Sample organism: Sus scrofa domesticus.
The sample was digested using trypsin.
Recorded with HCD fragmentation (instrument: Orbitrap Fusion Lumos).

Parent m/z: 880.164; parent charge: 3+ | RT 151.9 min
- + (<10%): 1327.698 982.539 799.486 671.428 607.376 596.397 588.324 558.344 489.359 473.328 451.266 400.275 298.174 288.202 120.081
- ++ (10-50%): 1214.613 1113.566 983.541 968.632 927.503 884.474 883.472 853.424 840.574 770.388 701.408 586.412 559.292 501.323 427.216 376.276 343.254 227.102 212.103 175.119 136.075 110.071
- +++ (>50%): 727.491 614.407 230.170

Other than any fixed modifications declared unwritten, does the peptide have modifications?
Yes, namely a TMT 6/10/11-plex tag on the N-terminus.

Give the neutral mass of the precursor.
2637.470 Da, found by subtracting 1.00728 from the m/z and multiplying the difference by 3.

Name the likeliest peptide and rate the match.
[+229.1629]-IGTILIQTNQLTGEPELHYLR [99%]

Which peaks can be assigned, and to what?
immonium H 110.071; immonium Y 136.075; y1 175.119; internal EP 227.102; whole tag 230.170; y2 288.202; b1 343.254; b2 400.275; y3 451.266; a3 473.328; b3 501.323; a4 586.412; y4 588.324; b4-H2O 596.397; b4 614.407; y5 701.408; b5 727.491; b6 840.574; y7 927.503; b7 968.632; y9 1113.566; y10 1214.613; y11 1327.698

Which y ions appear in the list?
y1, y2, y3, y4, y5, y7, y9, y10 and y11.